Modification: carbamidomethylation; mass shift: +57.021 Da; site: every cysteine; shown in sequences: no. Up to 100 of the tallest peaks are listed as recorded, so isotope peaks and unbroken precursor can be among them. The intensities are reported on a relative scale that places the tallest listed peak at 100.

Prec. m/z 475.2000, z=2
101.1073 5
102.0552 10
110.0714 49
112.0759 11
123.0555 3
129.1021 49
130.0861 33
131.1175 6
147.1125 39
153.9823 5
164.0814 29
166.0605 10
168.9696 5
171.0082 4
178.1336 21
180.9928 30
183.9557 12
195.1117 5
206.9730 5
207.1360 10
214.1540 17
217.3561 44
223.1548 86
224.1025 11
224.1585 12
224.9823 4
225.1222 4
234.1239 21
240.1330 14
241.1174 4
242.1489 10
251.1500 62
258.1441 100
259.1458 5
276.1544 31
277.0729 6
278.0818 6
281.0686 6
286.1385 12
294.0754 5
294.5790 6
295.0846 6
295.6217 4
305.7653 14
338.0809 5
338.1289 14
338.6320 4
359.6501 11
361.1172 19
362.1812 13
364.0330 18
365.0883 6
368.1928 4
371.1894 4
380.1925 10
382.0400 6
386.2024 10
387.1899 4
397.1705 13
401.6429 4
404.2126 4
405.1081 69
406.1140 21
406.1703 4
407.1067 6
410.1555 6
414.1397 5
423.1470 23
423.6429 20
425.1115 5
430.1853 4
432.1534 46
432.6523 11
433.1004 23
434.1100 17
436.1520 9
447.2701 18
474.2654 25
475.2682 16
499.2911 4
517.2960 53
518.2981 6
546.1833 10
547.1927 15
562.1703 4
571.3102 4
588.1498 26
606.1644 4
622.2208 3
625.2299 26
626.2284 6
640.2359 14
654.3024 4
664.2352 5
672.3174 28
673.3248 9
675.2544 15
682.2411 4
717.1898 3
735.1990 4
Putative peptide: LHELQEK, carrying an iron(III) ion in place of three protons (+52.911 Da) at an undetermined site
Assignment confidence: good
Next best: none found
Protein: Apolipoprotein A-I (APOA1, P02647); Position in protein: 158-164; Protein's organism: Homo sapiens; Measured neutral mass: 948.385 Da
Identified fragments:
- y1+, 147.11
- y2+, 276.15
- y3+, 404.21
- y4+, 517.30
- b2+, 251.15
- b3+, 433.10
- b4+, 546.18
- y1-H2O+, 129.10
- y1-NH3+, 130.09
- y2-H2O+, 258.14
- y3-H2O+, 386.20
- y3-NH3+, 387.19
- y4-H2O+, 499.29
- a2+, 223.15
- a3+, 405.11
- internal LQE, 371.19
- immonium K, 101.11
- immonium E, 102.06
- immonium H, 110.07
- a2+ 13C, 224.16
- y2-H2O+ 13C, 259.15
- a3+ 13C, 406.11
- y4+ 13C, 518.30

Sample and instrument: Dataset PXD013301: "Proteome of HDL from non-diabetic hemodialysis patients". Sample organism: Homo sapiens. Conditions of this sample: material: HDL from plasma; clinical group: hemodialysis, non-diabetic. Proteolytic enzyme: trypsin. Run on Q Exactive.